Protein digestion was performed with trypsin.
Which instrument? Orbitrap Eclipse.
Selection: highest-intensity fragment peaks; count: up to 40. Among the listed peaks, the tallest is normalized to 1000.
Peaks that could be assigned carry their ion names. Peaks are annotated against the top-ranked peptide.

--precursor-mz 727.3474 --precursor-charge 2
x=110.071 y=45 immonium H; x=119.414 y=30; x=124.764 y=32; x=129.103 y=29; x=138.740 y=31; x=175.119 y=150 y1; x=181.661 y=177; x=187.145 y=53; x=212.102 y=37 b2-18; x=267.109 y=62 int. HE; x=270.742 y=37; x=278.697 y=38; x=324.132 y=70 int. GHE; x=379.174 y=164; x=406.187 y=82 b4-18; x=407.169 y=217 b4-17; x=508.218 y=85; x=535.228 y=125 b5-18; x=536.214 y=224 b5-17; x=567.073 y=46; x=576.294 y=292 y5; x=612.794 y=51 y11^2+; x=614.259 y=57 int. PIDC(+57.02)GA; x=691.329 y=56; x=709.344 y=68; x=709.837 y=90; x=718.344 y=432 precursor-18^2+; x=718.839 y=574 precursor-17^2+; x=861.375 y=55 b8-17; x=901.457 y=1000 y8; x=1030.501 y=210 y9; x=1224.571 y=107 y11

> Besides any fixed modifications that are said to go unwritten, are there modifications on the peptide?
Yes, as follows: carbamidomethylation on C9.

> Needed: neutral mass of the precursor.
Mass (neutral) 1452.680 Da, computed as (m/z − 1.00728) × 2.

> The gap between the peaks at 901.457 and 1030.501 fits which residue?
The gap amounts to 129.044; the matching residue is glutamate (E) at residue mass 129.043.

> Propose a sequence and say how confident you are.
QTGHEPIDC(+57.02)GALR (0.99)

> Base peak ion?
m/z 901.457 represents y8, namely the last 8 residues (PIDCGALR), charge 1+.

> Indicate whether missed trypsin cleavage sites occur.
Count: 0.

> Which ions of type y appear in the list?
y1, y5, y8, y9 and y11.